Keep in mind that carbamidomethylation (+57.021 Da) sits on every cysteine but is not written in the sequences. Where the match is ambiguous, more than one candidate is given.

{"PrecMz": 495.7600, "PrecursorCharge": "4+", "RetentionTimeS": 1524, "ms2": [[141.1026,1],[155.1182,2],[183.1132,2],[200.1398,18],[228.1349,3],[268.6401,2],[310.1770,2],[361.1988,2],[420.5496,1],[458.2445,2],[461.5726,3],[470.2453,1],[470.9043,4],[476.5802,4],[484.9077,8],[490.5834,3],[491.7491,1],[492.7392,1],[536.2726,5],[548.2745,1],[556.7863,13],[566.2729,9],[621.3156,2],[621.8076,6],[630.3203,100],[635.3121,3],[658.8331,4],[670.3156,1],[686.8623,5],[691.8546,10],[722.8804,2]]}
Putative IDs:
  TRIQNMRMIDGKPEYK 90%
Mods: none; Monoisotopic mass: 1979.0081 Da; Mass error: +1.4 ppm; Matched intensity: 57%; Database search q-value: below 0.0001
Ion assignments:
m/z 268.6401: y4^2+
m/z 310.1770: y2
m/z 361.1988: y6^2+
m/z 420.5496: b10^3+
m/z 536.2726: y4
m/z 621.3156: b10-H2O^2+
m/z 621.8076: b10-NH3^2+
m/z 630.3203: b10^2+
m/z 658.8331: b11^2+
m/z 722.8804: b12^2+

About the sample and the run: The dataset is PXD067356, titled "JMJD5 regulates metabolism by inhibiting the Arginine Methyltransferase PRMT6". The study's record names Homo sapiens and Mus musculus. Experimental condition: genotype: JMJD5 wild type. Proteins were proteolysed with trypsin. Which instrument and fragmentation? Orbitrap Fusion Lumos and HCD.